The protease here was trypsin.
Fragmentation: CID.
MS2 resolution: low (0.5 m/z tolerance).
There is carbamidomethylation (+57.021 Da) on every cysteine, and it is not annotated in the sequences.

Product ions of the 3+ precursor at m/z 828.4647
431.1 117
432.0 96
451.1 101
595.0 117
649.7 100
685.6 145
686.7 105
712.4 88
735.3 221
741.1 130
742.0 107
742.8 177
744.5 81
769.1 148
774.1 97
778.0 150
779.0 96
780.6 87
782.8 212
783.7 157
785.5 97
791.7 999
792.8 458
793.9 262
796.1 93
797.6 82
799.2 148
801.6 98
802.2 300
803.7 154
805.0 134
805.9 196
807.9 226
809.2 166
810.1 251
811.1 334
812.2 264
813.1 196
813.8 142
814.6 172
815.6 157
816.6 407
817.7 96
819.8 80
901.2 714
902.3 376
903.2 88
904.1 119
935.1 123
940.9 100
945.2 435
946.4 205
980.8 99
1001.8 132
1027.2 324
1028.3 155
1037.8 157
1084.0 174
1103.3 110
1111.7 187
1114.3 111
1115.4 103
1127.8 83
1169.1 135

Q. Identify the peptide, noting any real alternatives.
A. KELDALLSDEALANVPFLILGNK, 99%

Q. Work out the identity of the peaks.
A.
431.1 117 [y4]
432.0 96 [none]
451.1 101 [none]
595.0 117 [none]
649.7 100 [b12(2+) or y12(2+)]
685.6 145 [y13(2+) or b13(2+)]
686.7 105 [none]
712.4 88 [none]
735.3 221 [none]
741.1 130 [none]
742.0 107 [none]
742.8 177 [none]
744.5 81 [none]
769.1 148 [none]
774.1 97 [none]
778.0 150 [none]
779.0 96 [none]
780.6 87 [none]
782.8 212 [none]
783.7 157 [none]
785.5 97 [none]
791.7 999 [b15(2+)]
792.8 458 [none]
793.9 262 [none]
796.1 93 [none]
797.6 82 [none]
799.2 148 [none]
801.6 98 [none]
802.2 300 [none]
803.7 154 [none]
805.0 134 [none]
805.9 196 [none]
807.9 226 [none]
809.2 166 [none]
810.1 251 [none]
811.1 334 [none]
812.2 264 [none]
813.1 196 [none]
813.8 142 [none]
814.6 172 [none]
815.6 157 [none]
816.6 407 [none]
817.7 96 [none]
819.8 80 [none]
901.2 714 [y8]
902.3 376 [y8 isotope]
903.2 88 [none]
904.1 119 [none]
935.1 123 [none]
940.9 100 [none]
945.2 435 [none]
946.4 205 [none]
980.8 99 [none]
1001.8 132 [none]
1027.2 324 [b19(2+)]
1028.3 155 [none]
1037.8 157 [none]
1084.0 174 [none]
1103.3 110 [none]
1111.7 187 [none]
1114.3 111 [none]
1115.4 103 [none]
1127.8 83 [none]
1169.1 135 [b22(2+) or y22-H2O(2+)]

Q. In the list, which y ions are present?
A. y4 and y8.

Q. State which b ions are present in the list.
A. b15 and b19.

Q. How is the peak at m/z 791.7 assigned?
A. The ion b15(2+) accounts for m/z 791.7: the first 15 residues (KELDALLSDEALANV), charge 2+.